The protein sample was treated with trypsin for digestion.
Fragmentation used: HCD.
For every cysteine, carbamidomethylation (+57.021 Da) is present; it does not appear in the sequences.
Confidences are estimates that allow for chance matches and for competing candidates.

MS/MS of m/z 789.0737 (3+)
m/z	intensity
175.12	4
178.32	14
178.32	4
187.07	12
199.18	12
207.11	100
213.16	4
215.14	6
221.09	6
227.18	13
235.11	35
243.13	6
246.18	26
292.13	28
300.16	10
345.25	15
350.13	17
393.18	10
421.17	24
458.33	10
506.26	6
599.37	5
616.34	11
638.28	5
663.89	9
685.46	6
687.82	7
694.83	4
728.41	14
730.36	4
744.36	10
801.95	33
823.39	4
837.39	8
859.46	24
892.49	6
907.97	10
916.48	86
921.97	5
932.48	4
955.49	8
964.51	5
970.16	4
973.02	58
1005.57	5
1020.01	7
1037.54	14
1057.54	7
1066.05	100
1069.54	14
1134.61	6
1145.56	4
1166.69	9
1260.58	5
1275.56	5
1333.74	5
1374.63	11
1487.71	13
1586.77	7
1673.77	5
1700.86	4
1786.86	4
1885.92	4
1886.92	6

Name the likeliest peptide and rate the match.
AYGEINDFEEQLRDAGVIVVK
How sure: confident

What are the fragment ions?
187.07 = int. GE; 207.11 = a_2; 213.16 = int. VI; 215.14 = int. EI-28; 221.09 = int. YG; 235.11 = b_2; 243.13 = int. EI; 246.18 = y_2; 292.13 = b_3; 300.16 = int. GEI; 345.25 = y_3; 350.13 = int. YGE; 393.18 = a_4; 421.17 = b_4; 458.33 = y_4; 599.37 = y_11(2+); 663.89 = y_12(2+); 685.46 = y_7; 728.41 = y_13(2+); 801.95 = y_14(2+); 859.46 = y_15(2+); 907.97 = y_16-17(2+); 916.48 = y_16(2+); 964.51 = y_17-17(2+); 973.02 = y_17(2+); 1037.54 = y_18(2+); 1057.54 = y_19-17(2+); 1066.05 = y_19(2+)

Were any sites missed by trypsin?
1 in total, after R13.

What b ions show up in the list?
b2, b3 and b4.

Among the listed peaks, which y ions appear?
y2, y3, y4, y7, y11, y12, y13, y14, y15, y16, y17, y18 and y19.

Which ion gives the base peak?
The ion a_2 accounts for m/z 207.11: the first 2 residues (AY), charge 1+, minus CO.